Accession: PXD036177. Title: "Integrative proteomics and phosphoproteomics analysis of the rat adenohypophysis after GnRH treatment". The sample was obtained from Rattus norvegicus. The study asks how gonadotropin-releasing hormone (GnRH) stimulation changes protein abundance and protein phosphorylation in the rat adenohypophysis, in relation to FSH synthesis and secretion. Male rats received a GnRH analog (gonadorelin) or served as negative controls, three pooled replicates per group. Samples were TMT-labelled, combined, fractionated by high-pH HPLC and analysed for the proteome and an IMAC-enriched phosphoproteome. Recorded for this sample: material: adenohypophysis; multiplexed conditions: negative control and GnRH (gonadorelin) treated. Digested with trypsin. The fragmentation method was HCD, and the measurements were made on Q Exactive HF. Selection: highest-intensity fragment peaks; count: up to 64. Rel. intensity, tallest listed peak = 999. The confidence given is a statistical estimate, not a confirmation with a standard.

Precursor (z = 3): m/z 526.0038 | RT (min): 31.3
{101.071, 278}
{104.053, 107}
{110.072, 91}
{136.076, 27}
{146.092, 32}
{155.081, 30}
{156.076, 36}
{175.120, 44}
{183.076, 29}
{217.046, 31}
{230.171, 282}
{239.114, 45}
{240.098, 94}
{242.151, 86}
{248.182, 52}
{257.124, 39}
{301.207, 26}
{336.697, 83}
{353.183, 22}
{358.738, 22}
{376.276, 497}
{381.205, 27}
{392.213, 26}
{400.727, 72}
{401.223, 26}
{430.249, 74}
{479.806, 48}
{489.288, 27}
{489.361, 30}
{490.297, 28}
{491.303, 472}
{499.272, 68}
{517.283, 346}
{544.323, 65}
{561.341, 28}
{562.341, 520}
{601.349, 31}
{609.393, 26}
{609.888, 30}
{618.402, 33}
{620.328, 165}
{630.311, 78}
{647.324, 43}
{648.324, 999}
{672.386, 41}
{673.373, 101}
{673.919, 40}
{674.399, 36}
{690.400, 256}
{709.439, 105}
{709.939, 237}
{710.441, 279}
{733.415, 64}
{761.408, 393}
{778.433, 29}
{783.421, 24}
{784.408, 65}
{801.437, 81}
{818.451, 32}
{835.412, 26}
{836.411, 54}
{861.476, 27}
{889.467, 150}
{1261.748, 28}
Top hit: [TMT6plex]-EK[TMT6plex]LEELK[TMT6plex] - weak; [TMT6plex]-K[TMT6plex]EIEELK[TMT6plex] - very weak; [TMT6plex]-EEK[TMT6plex]IELK[TMT6plex] - very weak; [TMT6plex]-EK[TMT6plex]LEEIK[TMT6plex] - very weak
Assigned peaks for the leading candidate:
{101.071, 278} <?>
{104.053, 107} <?>
{110.072, 91} <?>
{136.076, 27} <?>
{146.092, 32} <?>
{155.081, 30} <?>
{156.076, 36} <?>
{175.120, 44} <?>
{183.076, 29} <?>
{217.046, 31} <?>
{230.171, 282} <cleaved tag>
{239.114, 45} <?>
{240.098, 94} <?>
{242.151, 86} <?>
{248.182, 52} <?>
{257.124, 39} <?>
{301.207, 26} <?>
{336.697, 83} <?>
{353.183, 22} <?>
{358.738, 22} <b2(2+)>
{376.276, 497} <y1>
{381.205, 27} <?>
{392.213, 26} <?>
{400.727, 72} <?>
{401.223, 26} <?>
{430.249, 74} <?>
{479.806, 48} <b4(2+)>
{489.288, 27} <?>
{489.361, 30} <y2>
{490.297, 28} <?>
{491.303, 472} <?>
{499.272, 68} <?>
{517.283, 346} <?>
{544.323, 65} <b5(2+)>
{561.341, 28} <?>
{562.341, 520} <?>
{601.349, 31} <?>
{609.393, 26} <y6(2+)>
{609.888, 30} <?>
{618.402, 33} <y3>
{620.328, 165} <?>
{630.311, 78} <?>
{647.324, 43} <?>
{648.324, 999} <?>
{672.386, 41} <?>
{673.373, 101} <?>
{673.919, 40} <?>
{674.399, 36} <?>
{690.400, 256} <?>
{709.439, 105} <?>
{709.939, 237} <?>
{710.441, 279} <?>
{733.415, 64} <?>
{761.408, 393} <?>
{778.433, 29} <?>
{783.421, 24} <?>
{784.408, 65} <?>
{801.437, 81} <?>
{818.451, 32} <?>
{835.412, 26} <?>
{836.411, 54} <?>
{861.476, 27} <?>
{889.467, 150} <?>
{1261.748, 28} <?>
Likely co-fragmented peptide: [TMT6plex]-AESMLQQADK[TMT6plex] [z=3] - 430.249 b2, 491.303 y2, 517.283 b3, 562.341 y3, 648.324 b4, 690.400 y4, 761.408 b5, 818.451 y5, 889.467 b6